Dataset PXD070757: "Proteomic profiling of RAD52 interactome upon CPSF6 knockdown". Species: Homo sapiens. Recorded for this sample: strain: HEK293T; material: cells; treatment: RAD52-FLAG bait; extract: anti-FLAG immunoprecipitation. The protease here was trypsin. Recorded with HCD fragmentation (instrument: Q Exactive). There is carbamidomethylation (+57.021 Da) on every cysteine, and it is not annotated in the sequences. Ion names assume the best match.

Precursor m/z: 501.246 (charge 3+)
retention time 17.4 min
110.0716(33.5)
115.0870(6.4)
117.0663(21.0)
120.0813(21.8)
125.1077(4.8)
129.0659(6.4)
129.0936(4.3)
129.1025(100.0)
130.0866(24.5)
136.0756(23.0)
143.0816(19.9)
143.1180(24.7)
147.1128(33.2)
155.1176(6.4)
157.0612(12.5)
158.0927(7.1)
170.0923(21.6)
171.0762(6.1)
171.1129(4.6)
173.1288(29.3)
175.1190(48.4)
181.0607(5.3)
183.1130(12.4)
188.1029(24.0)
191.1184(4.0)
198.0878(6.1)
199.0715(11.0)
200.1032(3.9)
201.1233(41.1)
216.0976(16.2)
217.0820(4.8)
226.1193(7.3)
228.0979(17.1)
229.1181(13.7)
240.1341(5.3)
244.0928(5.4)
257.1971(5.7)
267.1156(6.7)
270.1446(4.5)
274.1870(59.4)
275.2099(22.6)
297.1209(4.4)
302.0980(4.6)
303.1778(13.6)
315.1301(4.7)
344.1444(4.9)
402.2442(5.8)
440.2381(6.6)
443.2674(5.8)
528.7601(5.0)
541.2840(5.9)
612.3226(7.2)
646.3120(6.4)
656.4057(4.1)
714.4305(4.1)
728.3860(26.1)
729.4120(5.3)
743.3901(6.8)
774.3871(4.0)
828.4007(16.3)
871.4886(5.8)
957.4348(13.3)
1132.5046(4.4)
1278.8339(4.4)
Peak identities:
- 175.1190: y1
- 303.1778: y2
- 440.2381: y3
- 541.2840: y4
- 612.3226: y5
- 828.4007: y7
- 957.4348: y8
- 528.7601: y9++
- 201.1233: b2
- 158.0927: y1-NH3
- 183.1130: b2-H2O
- 270.1446: b3-H2O
- 173.1288: a2
- 110.0716: H immonium
Call: LSSSAVESEATHQR
Estimated confidence: confident, 99%
Mods: none; Calculated mass: 1500.7168 Da; Bond coverage: 9 of 13; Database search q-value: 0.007; Protein match: DNA repair protein RAD52 homolog (RAD52, P43351); Protein's organism: Homo sapiens; Measured neutral mass: 1500.716 Da; Stretches of unproven order: L1-S2, S3-A5, S8-E9